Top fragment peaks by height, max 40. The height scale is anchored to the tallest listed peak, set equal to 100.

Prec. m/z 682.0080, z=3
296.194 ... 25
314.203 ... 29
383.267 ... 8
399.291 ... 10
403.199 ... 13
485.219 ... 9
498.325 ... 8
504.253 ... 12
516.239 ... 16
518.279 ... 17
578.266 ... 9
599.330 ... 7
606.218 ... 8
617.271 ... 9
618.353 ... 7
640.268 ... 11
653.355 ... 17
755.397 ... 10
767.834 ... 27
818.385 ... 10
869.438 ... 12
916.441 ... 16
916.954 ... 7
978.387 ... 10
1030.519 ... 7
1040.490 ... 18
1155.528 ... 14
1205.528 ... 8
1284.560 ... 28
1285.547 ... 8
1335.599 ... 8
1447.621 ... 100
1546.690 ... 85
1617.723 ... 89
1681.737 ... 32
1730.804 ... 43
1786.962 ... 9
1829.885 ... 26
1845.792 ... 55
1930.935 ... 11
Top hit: ITVIAVYEDGDGGHLTGNGR
Conf.: very high, 99%
Runners-up: none close
Modifications: none; Monoisotopic mass: 2043.0021 Da; Intensity explained: 62%; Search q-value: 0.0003; Protein: Collagen alpha-1(XII) chain (COL12A1, Q99715); Position in protein: 2093-2112; Residues whose order the peaks leave open: G10-L15, G17-R20
Fragment matches:
- 296.194: b3-H2O
- 314.203: b3
- 383.267: int(VIAV)
- 403.199: y4
- 498.325: b5
- 504.253: y5
- 578.266: y12++
- 599.330: y6-H2O
- 1040.490: y11
- 1155.528: y12
- 1284.560: y13
- 1447.621: y14
- 1546.690: y15
- 1617.723: y16
- 1730.804: y17
- 1829.885: y18
- 1930.935: y19

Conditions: Sample species: Homo sapiens. The proteins were cleaved with trypsin. Instrument of acquisition: timsTOF Pro. The software merged each recognised isotope cluster into one peak at charge 1.